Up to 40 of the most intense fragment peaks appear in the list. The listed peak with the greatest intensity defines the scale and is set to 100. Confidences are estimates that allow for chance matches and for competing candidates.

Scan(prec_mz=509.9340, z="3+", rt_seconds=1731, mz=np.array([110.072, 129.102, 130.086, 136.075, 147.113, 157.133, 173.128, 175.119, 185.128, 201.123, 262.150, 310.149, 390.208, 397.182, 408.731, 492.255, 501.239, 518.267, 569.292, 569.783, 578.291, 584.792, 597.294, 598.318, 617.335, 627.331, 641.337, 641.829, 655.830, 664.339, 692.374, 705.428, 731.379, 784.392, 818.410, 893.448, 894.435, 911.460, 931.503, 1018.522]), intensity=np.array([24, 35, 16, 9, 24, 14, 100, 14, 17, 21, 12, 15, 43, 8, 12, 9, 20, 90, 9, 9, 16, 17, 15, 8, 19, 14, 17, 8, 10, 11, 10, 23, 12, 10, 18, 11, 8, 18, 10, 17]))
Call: SLTAHSISNVQQSR
Match probability: 99%
Formula: C62H106N22O23 | Precursor mass error: +0.0 ppm | Matched intensity: 71% | Bonds covered: 11 of 13 | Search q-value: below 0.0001 | Source protein: Spermatogenesis-associated serine-rich protein 2 (Spats2, Q8K1N4) | Location: 189-202
Peak annotations:
110.072  immonium H
173.128  a2
175.119  y1
201.123  b2
262.150  y2
310.149  internal TAH
390.208  y3
397.182  internal TAHS
492.255  b5-H2O
501.239  y4-NH3
518.267  y4
569.292  y10-H2O++
569.783  y10-NH3++
578.291  y10++
597.294  b6
617.335  y5
655.830  y12-NH3++
664.339  y12++
692.374  b7-H2O
731.379  y6
818.410  y7
893.448  b9-H2O
894.435  b9-NH3
911.460  b9
931.503  y8
1018.522  y9

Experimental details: In terms of species, the sample is from Mus musculus. Recorded for this sample: strain: NRAS-mutated mouse melanoma cells; material: cultured melanoma cells; medium: HAM F-12 with 10% fetal bovine serum; extract: anti-ARAF immunoprecipitation, on-bead tryptic digest. The proteins were cleaved with trypsin. Instrument: Q Exactive HF-X, HCD.